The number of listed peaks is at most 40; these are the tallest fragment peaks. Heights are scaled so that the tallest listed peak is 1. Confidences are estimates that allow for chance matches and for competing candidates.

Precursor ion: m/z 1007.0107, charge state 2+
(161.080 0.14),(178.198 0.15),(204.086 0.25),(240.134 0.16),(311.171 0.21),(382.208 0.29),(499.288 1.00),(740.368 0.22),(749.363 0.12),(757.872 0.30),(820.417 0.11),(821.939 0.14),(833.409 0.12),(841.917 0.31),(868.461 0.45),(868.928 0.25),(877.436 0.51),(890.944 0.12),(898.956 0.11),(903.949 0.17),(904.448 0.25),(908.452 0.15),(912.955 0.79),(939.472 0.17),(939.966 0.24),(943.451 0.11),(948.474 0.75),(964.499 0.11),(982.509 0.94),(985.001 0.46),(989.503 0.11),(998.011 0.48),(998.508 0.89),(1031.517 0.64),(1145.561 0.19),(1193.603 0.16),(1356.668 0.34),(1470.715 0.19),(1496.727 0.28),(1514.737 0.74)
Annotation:
240.134 → internal-PAA
311.171 → internal-PAAA
382.208 → internal-PAAAA
499.288 → y6+
740.368 → b7+
749.363 → b14-NH3++
757.872 → b14++
820.417 → y9+
821.939 → y16++
833.409 → b16-NH3++
841.917 → b16++
868.461 → b8+
868.928 → b17-NH3++
877.436 → b17++
898.956 → y18-H2O++
903.949 → b18-H2O++
904.448 → b18-NH3++
912.955 → b18++
939.472 → b19-H2O++
939.966 → b19-NH3++
948.474 → b19++
964.499 → b9-H2O+
982.509 → b9+
998.011 → p-H2O++
998.508 → p-NH3++
1031.517 → y11+
1145.561 → y12+
1193.603 → b11+
1356.668 → b12+
1496.727 → b14-H2O+
1514.737 → b14+
Call: TPGDRNVKNPNYGTPAAAAV
Posterior probability: 0.99
Elemental formula: C86H137N27O29
Explained intensity: 87%
Bond coverage: 11 of 19
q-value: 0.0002
Protein: Uncharacterized protein (LOC112279800, A0A2K1L873)
Species: Physcomitrium patens
Observed mass: 2012.007 Da
Stretches of unproven order: T1-D4, R5-V7, P10-N11, G13-T14, P15-A16

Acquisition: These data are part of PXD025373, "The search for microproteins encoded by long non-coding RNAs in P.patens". Sample species: Physcomitrium patens. The sample: material: gametophore; extract: endogenous peptides. Prep note: protease digestion skipped. The fragmentation method was HCD, and the measurements were made on Q Exactive HF.